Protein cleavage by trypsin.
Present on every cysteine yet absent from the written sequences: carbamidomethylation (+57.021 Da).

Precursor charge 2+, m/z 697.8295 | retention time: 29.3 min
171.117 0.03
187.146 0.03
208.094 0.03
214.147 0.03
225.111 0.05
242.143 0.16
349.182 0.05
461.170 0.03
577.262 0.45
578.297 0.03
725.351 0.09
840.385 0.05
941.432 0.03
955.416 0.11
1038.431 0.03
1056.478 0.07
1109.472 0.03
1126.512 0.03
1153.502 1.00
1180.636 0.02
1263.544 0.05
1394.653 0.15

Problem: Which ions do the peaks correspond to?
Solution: 1153.50 [y10]; 577.26 [y10^2]; 242.14 [b2]; 1394.65 [parent]; 955.42 [y8]; 725.35 [y6]; 1056.48 [y9]; 349.18 [y3]; 840.39 [y7]; 1263.54 [y11-H2O]; 578.30 [y5]; 1038.43 [y9-H2O]; 214.15 [a2]

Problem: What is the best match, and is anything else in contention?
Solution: LQPTDDFTQSSR
How sure: firm

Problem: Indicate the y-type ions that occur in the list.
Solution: y3, y5, y6, y7, y8, y9 and y10.

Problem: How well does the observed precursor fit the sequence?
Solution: Using the theoretical m/z of 697.8310, one obtains an error of -2.1 ppm.

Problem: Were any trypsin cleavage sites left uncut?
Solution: No site was missed.

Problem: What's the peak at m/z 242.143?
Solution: m/z 242.143 = b2; the first 2 residues (LQ), charge 1+.